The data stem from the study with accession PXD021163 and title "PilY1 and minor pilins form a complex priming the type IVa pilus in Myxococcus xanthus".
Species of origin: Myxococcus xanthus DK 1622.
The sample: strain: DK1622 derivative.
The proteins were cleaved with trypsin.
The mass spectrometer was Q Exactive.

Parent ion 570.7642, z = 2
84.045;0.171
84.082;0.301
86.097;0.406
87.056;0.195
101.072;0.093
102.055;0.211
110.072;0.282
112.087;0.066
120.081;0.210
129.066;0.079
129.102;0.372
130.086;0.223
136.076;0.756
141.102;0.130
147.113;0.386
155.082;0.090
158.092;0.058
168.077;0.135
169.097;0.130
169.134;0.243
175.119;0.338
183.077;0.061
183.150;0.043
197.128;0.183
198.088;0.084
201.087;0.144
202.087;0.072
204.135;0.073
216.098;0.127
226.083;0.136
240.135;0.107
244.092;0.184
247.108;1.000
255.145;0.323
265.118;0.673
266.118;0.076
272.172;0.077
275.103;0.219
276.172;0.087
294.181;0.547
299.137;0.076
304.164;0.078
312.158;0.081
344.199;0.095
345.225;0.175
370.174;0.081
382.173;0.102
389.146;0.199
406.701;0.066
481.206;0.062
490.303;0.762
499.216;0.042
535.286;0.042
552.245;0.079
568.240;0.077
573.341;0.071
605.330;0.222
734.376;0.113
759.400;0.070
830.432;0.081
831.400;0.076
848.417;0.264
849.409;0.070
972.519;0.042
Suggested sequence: EYNEDPVFK (near certain)
PTMs: none
Molecular formula: C52H73N11O18
Calculated monoisotopic mass: 1139.5135 Da
Precursor mass error: +0.3 ppm
Share of listed intensity explained: 57%
Bond coverage: 6 of 8
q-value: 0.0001
Source protein: Lipoprotein (MXAN_7220, Q1CW90)
Observed mass: 1139.514 Da
Fragment assignments: 147.113: y1 | 294.181: y2 | 490.303: y4 | 605.330: y5 | 734.376: y6 | 848.417: y7 | 129.102: y1-18 | 130.086: y1-17 | 276.172: y2-18 | 275.103: b2-18 | 389.146: b3-18 | 102.055: a1 | 265.118: a2 | 169.134: PV-28 internal | 197.128: PV internal | 216.098: NE-28 internal | 226.083: NE-18 internal | 244.092: NE internal | 312.158: DPV internal | 344.199: PVF internal | 84.045: E-18 immonium | 84.082: K-17 immonium | 87.056: N immonium | 120.081: F immonium | 136.076: Y immonium